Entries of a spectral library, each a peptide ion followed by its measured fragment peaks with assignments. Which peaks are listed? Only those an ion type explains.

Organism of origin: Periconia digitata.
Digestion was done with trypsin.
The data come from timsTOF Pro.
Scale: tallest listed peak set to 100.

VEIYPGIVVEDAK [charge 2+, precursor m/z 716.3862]
{927.510, 100} y9; {1090.573, 35} y10; {464.256, 16} y9^2+
{229.114, 7} b2; {660.358, 5} y6; {1203.663, 4} y11
{505.270, 4} b4; {773.441, 3} y7; {561.284, 3} y5
{462.214, 2} y4; {406.195, 1} internal-EIY
Reliability: 99%

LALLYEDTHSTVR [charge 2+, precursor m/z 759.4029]
{1517.788, 100} prec; {1220.603, 12} y10; {667.335, 10} y11^2+
{1107.502, 9} y9; {944.432, 9} y8; {599.321, 7} y5
{298.205, 4} b3; {750.892, 3} prec-NH3^2+; {462.258, 3} y4
{554.254, 2} y9^2+; {411.293, 2} b4; {702.848, 2} y12^2+
Reliability: 99%